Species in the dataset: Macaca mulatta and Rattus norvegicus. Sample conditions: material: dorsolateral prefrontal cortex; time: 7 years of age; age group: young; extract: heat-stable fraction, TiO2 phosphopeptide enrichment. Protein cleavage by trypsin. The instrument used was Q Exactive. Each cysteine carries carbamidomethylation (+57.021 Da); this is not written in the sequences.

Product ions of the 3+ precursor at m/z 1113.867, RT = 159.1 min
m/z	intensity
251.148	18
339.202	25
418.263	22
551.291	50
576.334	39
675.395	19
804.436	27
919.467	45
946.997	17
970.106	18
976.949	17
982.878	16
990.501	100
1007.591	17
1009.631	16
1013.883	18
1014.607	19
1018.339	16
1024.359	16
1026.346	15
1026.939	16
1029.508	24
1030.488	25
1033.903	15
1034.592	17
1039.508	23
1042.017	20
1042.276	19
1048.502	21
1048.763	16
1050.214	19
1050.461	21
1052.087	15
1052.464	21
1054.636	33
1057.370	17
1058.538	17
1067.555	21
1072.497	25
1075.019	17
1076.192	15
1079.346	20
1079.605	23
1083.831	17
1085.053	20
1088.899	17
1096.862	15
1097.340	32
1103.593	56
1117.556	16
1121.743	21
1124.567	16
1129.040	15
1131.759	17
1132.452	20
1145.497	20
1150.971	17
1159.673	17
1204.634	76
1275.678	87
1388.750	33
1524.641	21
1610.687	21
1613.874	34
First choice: HLSNVSS[Phospho]TGSIDM[Oxidation]VDSPQLATLADEVSASLAK
Estimated probability: 30%
Could also be: HLSNVS[Phospho]STGSIDM[Oxidation]VDSPQLATLADEVSASLAK (25%); HLSNVSST[Phospho]GSIDM[Oxidation]VDSPQLATLADEVSASLAK (15%); HLSNVSSTGS[Phospho]IDM[Oxidation]VDSPQLATLADEVSASLAK (10%)
Neutral mass: 3338.579 Da
Ions assigned under the best match: y_4 (418.26); y_6 (576.33); y_7 (675.40); y_8 (804.44); y_9 (919.47); y_10 (990.50); y_11 (1103.59); y_12 (1204.63); y_13 (1275.68); y_14 (1388.75); y_16 (1613.87); b_2 (251.15); b_5 (551.29); b_14 (1524.64); b_11-H2O (1145.50); PQL internal (339.20)